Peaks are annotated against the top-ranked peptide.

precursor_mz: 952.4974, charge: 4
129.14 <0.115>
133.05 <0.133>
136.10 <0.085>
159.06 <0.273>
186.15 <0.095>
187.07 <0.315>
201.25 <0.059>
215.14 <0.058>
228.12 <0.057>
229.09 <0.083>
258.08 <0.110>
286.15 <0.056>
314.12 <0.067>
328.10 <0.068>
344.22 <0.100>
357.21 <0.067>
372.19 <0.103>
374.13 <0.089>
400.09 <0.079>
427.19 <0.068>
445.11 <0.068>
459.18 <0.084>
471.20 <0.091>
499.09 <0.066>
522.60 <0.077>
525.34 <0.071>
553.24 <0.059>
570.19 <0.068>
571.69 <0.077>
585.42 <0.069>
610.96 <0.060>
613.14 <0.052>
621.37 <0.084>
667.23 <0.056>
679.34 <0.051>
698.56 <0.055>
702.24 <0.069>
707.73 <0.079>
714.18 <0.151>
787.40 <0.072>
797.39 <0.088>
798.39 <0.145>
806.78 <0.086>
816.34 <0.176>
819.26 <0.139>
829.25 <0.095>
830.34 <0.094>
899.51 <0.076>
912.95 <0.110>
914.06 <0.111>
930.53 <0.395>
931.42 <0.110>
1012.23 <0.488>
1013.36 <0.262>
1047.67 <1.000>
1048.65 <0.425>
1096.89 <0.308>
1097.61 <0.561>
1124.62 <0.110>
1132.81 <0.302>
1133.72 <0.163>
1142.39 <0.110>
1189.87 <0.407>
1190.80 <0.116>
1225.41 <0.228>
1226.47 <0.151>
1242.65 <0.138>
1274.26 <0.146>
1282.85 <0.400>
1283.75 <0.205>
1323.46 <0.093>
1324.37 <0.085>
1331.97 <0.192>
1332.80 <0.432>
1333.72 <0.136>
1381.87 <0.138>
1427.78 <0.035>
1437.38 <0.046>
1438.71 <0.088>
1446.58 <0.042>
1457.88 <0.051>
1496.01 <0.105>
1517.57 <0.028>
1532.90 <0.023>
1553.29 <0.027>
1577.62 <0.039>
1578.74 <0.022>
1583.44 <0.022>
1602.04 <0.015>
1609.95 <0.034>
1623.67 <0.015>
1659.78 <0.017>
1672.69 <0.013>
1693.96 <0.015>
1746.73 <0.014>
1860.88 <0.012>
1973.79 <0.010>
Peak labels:
y3 374.13
y12^2 679.34
y17^2 930.53
y18^2 1012.23
y19^2 1047.67
y20^2 1096.89
b2 187.07
b3 258.08
b4 372.19
b5 459.18
b8 787.40
b24^2 1225.41
y1-H2O 129.14
y2-H2O 228.12
y2-NH3 229.09
y3-NH3 357.21
b6-NH3 570.19
a2 159.06
a4 344.22
Y immonium 136.10
Peptide candidates: {"SVANSQSIDLVVDANTVAYNSSDVKDITADVLKQVK": "90%"}
Modified residues: none
Share of listed intensity explained: 33%
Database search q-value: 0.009
Order not shown by the fragments: S1-V2, Q6-I8, D9-T16, N20-V24, K25-K33, Q34-K36

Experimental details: The proteins underwent trypsin digestion. Fragmentation by HCD; spectra measured on Orbitrap Fusion. Expect fragment mass errors of up to 0.5 m/z.